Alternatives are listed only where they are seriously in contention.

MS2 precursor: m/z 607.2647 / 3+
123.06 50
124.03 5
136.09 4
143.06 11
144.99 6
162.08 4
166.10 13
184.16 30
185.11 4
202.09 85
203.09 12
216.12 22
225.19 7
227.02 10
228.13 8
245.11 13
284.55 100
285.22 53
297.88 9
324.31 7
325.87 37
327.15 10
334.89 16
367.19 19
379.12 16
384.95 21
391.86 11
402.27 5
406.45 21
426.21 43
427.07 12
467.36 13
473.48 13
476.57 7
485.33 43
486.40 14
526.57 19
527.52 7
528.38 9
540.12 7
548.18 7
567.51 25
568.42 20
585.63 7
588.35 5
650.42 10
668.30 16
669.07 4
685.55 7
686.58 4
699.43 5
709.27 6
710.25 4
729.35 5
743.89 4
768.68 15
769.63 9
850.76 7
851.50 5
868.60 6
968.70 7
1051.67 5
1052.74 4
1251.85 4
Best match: unidentified
Measured neutral mass: 1818.772 Da

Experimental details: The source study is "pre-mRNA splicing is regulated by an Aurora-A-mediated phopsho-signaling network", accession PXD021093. The sample analysed here came from Homo sapiens. Sample details: strain: U2OS; material: whole cell extract; treatment: paclitaxel (mitotic arrest); dose: 1 µg/ml; time: 18 h; extract: anti-GFP affinity purification, on-bead digest. Enzyme: trypsin. The experiment used Orbitrap Fusion as its mass spectrometer. Fragments were measured at unit resolution, so match them within 0.5 m/z.